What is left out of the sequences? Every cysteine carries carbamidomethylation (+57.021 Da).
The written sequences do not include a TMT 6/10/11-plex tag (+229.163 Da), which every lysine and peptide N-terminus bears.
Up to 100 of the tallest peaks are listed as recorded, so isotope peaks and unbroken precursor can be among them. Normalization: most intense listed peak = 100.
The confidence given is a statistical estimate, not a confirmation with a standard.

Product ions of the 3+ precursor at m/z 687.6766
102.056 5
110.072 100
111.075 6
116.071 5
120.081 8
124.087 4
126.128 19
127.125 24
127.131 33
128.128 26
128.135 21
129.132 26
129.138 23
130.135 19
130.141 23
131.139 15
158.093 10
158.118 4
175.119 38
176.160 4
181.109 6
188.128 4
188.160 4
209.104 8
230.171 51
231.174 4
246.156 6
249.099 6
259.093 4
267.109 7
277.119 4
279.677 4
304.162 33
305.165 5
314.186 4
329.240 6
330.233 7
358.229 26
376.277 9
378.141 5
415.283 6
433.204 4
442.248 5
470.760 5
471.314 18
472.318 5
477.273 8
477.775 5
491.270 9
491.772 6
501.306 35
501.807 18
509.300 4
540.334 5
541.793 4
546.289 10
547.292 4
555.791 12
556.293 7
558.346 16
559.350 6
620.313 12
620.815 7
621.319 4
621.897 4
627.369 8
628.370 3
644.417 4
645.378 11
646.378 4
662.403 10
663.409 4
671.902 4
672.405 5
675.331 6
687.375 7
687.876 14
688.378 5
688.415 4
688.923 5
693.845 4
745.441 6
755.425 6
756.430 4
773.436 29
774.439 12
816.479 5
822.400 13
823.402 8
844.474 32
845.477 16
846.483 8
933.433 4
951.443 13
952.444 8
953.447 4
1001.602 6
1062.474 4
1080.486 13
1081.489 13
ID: QLSSQAHEEFEIEER
Assignment confidence: very strong
Mods: only the fixed ones | Calculated monoisotopic mass: 2060.0014 Da | Precursor error: +3.2 ppm | Cleavages seen: 14 of 14 | Protein match: Isoform 3 of Titin (Ttn, A2ASS6-3) | Position in protein: 4484-4498 | Organism: Mus musculus | Observed mass: 2060.008 Da
Fragment ions:
102.06  imm(E)
110.07  imm(H)
111.08  imm(H) iso1
120.08  imm(F)
126.13  reporter
127.13  reporter
127.13  reporter
128.13  reporter
128.14  reporter
129.13  reporter
129.14  reporter
130.14  reporter
130.14  reporter
131.14  reporter
158.09  y1-NH3
175.12  y1
181.11  internal AH-CO
209.10  internal AH
230.17  tag ion
231.17  tag ion iso1
249.10  internal HE-H2O
259.09  internal EE
267.11  internal HE
277.12  internal EF
304.16  y2
305.17  y2 iso1
330.23  a1
358.23  b1
433.20  y3
471.31  b2
472.32  b2 iso1
491.27  b7(2+)
491.77  b7(2+) iso1
540.33  b3-H2O
546.29  y4
547.29  y4 iso1
555.79  b8(2+)
556.29  b8(2+) iso1
558.35  b3
559.35  b3 iso1
620.31  b9(2+)
620.82  b9(2+) iso1
621.32  b9(2+) iso2
627.37  b4-H2O
628.37  b4-H2O iso1
645.38  b4
646.38  b4 iso1
675.33  y5
693.85  b10(2+)
745.44  a5
755.43  b5-H2O
756.43  b5-H2O iso1
773.44  b5
774.44  b5 iso1
816.48  a6
822.40  y6
823.40  y6 iso1
844.47  b6
845.48  b6 iso1
846.48  b6 iso2
933.43  y7-H2O
951.44  y7
952.44  y7 iso1
953.45  y7 iso2
1062.47  y8-H2O
1080.49  y8
1081.49  y8 iso1

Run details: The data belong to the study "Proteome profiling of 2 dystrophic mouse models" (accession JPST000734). The biological source of the sample is Mus musculus. Experimental condition: strain: C57BL/6 background; material: tibialis anterior muscle; health: mixed: healthy and Duchenne muscular dystrophy models; multiplexed genotypes: wild type, mdx, mdx52 (3 mice each); fraction: IEF fraction 43. For digestion, trypsin was used. Note that the data were acquired on Q Exactive with HCD fragmentation.